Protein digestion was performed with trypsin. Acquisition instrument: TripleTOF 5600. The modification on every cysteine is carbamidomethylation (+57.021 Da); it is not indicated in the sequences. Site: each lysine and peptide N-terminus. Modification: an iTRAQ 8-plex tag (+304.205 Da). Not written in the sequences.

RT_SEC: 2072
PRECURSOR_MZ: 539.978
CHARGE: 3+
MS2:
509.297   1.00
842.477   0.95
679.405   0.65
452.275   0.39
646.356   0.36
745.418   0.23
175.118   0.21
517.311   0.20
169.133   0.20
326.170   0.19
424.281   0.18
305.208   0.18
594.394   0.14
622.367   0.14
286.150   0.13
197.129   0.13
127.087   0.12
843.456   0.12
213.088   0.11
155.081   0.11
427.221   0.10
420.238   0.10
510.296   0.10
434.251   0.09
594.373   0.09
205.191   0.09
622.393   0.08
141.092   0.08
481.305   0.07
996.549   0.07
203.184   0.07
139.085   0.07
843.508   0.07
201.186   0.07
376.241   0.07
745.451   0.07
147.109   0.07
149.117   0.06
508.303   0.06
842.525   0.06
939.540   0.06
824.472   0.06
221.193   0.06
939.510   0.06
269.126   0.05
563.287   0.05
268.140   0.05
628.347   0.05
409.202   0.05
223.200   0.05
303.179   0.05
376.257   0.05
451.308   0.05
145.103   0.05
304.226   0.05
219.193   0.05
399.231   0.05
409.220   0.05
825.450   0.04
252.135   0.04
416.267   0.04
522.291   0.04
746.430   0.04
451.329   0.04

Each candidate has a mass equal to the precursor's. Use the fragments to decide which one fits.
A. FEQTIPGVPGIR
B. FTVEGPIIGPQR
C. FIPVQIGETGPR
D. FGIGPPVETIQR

D, peptide FGIGPPVETIQR. b and y ion matches: 2 for A, 3 for B, 2 for C and 13 for D.

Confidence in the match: high
Fragment matches: 127.09 GP-CO internal, 155.08 GP internal, 169.13 PV-CO internal, 175.12 y1, 197.13 PV internal, 252.14 GPP internal, 286.15 y2-NH3, 303.18 y2, 326.17 PVE internal, 399.23 y3-NH3, 416.27 y3, 424.28 a1, 427.22 PVET internal, 452.28 b1, 481.31 a2, 509.30 b2, 510.30 b2 isotope, 517.31 y4, 594.39 a3, 622.39 b3, 628.35 y5-H2O, 646.36 y5, 679.41 b4, 745.42 y6, 824.47 y7-H2O, 825.45 y7-NH3, 842.48 y7, 939.54 y8, 996.55 y9